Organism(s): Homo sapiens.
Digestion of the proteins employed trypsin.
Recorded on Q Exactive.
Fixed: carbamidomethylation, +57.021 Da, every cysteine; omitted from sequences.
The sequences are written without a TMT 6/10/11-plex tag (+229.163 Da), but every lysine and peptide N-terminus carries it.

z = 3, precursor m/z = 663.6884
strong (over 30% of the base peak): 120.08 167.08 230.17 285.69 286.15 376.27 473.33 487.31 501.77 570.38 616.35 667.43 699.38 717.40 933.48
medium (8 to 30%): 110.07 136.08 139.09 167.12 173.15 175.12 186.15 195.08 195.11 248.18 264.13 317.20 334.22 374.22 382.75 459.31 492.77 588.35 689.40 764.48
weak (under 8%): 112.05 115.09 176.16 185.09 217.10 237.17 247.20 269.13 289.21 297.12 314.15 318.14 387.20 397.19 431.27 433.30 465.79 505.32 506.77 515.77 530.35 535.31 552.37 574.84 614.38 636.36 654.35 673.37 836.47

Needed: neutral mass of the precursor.
Result 1988.043 Da; calc: (m/z − 1.00728) × 3.

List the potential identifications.
SGIETFS(ph)PPPPPPK
Estimated confidence: 99%
Also possible: -

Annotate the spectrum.
- 376.27: y1
- 473.33: y2
- 237.17: y2++
- 570.38: y3
- 285.69: y3++
- 667.43: y4
- 334.22: y4++
- 764.48: y5
- 382.75: y5++
- 431.27: y6++
- 317.20: b1
- 374.22: b2
- 487.31: b3
- 616.35: b4
- 717.40: b5
- 552.37: y3-H2O
- 699.38: b5-H2O
- 933.48: b7-H3PO4
- 289.21: a1
- 459.31: a3
- 588.35: a4
- 689.40: a5
- 167.12: internal-PP-CO
- 195.11: internal-PP
- 120.08: imm. F
- 230.17: tag ion

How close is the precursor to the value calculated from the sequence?
The m/z should be 663.6881 in theory, so the error is +0.4 ppm.

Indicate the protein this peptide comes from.
Inactive tyrosine-protein kinase PRAG1 (PRAG1, Q86YV5), residues 706 to 719.

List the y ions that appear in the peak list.
y1, y2, y3, y4, y5 and y6.